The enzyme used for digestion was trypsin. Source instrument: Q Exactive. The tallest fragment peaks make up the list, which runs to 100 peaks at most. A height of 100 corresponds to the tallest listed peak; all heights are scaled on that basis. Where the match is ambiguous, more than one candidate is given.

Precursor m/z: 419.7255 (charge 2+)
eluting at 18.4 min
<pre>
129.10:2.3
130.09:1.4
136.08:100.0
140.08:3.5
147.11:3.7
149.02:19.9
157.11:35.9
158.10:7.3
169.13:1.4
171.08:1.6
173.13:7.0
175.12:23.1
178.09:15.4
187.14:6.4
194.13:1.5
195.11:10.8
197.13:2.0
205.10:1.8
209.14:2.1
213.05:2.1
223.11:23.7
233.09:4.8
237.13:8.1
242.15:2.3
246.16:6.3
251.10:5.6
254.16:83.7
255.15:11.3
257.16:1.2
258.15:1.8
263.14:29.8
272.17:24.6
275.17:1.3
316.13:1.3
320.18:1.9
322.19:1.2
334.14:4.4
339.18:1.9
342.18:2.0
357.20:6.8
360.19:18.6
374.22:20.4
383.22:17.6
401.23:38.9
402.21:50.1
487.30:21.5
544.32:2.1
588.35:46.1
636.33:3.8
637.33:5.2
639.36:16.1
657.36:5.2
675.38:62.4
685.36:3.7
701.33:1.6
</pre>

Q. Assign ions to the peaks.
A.
mz,ion
175.12,y1
246.16,y2
374.22,y3
487.30,y4
588.35,y5
675.38,y6
251.10,b2
157.11,y1-H2O
657.36,y6-H2O
233.09,b2-H2O
334.14,b3-H2O
223.11,a2
242.15,internal-LQ
136.08,Imm-Y

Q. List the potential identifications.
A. YSTLQAR [firm, 99%]

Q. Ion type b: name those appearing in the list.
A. b2.

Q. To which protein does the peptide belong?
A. Small ribosomal subunit protein uS5 (rpsE, Q57CS5), residues 171 to 177.

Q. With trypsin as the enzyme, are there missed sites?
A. No missed sites.